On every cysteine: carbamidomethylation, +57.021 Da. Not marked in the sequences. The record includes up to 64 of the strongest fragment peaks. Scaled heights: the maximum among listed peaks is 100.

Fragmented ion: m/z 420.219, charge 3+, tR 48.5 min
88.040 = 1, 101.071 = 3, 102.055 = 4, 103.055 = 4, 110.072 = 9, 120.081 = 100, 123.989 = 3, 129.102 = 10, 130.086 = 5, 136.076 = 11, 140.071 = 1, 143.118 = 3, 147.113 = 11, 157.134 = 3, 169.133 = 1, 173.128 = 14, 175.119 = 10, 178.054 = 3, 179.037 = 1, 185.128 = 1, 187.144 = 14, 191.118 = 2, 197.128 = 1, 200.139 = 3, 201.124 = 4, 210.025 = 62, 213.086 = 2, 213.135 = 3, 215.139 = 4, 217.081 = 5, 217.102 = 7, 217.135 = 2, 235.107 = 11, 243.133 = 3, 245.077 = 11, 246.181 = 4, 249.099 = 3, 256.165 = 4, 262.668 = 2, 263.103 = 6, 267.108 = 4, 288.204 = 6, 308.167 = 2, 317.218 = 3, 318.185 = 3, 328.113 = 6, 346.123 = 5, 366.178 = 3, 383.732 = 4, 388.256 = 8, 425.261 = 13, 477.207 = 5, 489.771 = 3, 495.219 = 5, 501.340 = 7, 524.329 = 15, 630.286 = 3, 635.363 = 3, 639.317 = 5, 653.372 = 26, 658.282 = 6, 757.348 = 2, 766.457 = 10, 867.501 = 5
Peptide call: FDETIEVHIR, 99%
Modifications: none
Intensity explained: 57%
Precursor neutral mass: 1257.635 Da
Peak assignments:
- 88.040: immonium D
- 102.055: immonium E
- 110.072: immonium H
- 120.081: immonium F
- 175.119: y1+
- 187.144: internal TI-CO
- 197.128: internal TI-H2O
- 213.135: y3++
- 215.139: internal TI
- 217.081: internal DE-CO
- 235.107: a2+
- 243.133: internal IE
- 245.077: internal DE
- 262.668: y4++
- 263.103: b2+
- 288.204: y2+
- 318.185: y5-H2O++
- 328.113: internal DET-H2O
- 346.123: internal DET
- 366.178: internal EVH
- 383.732: y6++
- 425.261: y3+
- 489.771: y8-H2O++
- 524.329: y4+
- 635.363: y5-H2O+
- 653.372: y5+
- 766.457: y6+
- 867.501: y7+

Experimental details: The sample: organism: human gut metagenome; material: feces; clinical group: healthy; extract: protein fraction from sequential DNA/RNA/protein extraction, in-gel tryptic digest. The digest was prepared with trypsin. Acquisition was done on Q Exactive HF.